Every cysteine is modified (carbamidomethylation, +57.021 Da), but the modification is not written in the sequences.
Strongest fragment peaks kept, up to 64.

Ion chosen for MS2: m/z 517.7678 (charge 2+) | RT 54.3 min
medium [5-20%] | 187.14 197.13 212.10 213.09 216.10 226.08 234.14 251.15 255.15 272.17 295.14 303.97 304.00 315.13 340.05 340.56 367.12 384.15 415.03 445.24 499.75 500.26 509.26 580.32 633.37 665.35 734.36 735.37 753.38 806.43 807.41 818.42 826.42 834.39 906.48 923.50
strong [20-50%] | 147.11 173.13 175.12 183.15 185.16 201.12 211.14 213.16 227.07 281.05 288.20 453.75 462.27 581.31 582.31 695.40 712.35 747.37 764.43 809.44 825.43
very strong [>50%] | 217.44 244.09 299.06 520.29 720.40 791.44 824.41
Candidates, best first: {"DQASLPFTR": 0.99}
Modified residues: none; Calculated mass: 1033.5193 Da; Mass error: +1.7 ppm; Explained intensity: 29%; Backbone bonds with an ion: 5 of 8; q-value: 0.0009; Protein: LIM domain 7 (LMO7, A0A3Q1M7E1); Stretches of unproven order: D1-Q2, P6-T8
Annotated peaks: 175.12 [y1], 520.29 [y4], 633.37 [y5], 720.40 [y6], 791.44 [y7], 244.09 [b2], 315.13 [b3], 226.08 [b2-H2O], 227.07 [b2-NH3], 384.15 [b4-H2O], 216.10 [a2], 509.26 [parent-NH3^2+]

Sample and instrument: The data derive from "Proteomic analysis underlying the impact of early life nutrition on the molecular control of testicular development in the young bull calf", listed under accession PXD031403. The sample was taken from Bos taurus. Cleavage enzyme: trypsin. Instrument = Q Exactive; fragmentation = HCD.